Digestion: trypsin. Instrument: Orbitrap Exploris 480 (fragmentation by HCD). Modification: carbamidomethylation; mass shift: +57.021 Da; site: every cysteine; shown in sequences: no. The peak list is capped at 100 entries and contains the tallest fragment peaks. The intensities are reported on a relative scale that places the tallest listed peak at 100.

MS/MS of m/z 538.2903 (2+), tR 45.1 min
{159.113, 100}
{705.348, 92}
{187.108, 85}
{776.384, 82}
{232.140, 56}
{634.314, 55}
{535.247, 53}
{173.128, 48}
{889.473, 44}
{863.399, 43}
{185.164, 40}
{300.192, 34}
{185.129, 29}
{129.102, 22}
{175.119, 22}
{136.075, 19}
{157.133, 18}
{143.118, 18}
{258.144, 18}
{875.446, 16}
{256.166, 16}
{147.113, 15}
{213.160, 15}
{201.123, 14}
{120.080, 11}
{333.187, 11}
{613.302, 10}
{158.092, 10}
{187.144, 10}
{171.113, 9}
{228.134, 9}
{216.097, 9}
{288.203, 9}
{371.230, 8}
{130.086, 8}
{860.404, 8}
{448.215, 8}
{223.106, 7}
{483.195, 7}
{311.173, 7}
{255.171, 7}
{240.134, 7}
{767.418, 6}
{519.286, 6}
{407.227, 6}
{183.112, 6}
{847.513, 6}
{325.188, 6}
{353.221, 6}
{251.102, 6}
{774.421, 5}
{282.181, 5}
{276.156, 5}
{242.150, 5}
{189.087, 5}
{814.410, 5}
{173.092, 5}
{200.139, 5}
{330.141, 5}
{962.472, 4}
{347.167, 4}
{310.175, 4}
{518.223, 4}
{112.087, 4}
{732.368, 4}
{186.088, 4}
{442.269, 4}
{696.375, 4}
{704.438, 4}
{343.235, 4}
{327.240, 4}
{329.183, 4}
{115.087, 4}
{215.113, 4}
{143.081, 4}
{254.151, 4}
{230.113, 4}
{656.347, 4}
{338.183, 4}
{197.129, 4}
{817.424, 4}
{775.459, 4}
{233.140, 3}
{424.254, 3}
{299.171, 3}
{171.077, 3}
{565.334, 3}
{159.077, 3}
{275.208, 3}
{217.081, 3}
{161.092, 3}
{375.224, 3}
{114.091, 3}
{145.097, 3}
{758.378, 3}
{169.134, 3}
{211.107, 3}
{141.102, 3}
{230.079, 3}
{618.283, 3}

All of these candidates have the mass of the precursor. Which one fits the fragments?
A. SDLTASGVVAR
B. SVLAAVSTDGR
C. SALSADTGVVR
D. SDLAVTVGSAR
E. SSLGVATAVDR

Select B (SVLAAVSTDGR). The b and y ions that match come to 1 for A, 13 for B, 2 for C, 2 for D and 1 for E.

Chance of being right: 99%
Ions assigned: {"112.087": "imm. R-NH3", "115.087": "int AA-CO", "143.081": "int AA", "143.118": "int AV-CO", "157.133": "int LA-CO", "158.092": "y1-NH3", "159.113": "a2", "161.092": "int ST-CO", "171.077": "int ST-H2O", "171.113": "int AV", "175.119": "y1", "185.129": "int LA", "185.164": "int VL-CO", "187.108": "b2", "189.087": "int ST", "213.160": "int VL", "215.113": "y2-NH3", "217.081": "int TD", "232.140": "y2", "240.134": "int AVS-H2O", "242.150": "int AAV", "256.166": "int LAA", "258.144": "int AVS", "282.181": "b3-H2O", "300.192": "b3", "329.183": "int AAVS", "330.141": "y3-NH3", "343.235": "a4", "347.167": "y3", "353.221": "b4-H2O", "371.230": "b4", "424.254": "b5-H2O", "442.269": "b5", "448.215": "y4", "518.223": "y5-NH3", "535.247": "y5", "634.314": "y6", "705.348": "y7", "758.378": "y8-H2O", "776.384": "y8", "889.473": "y9"}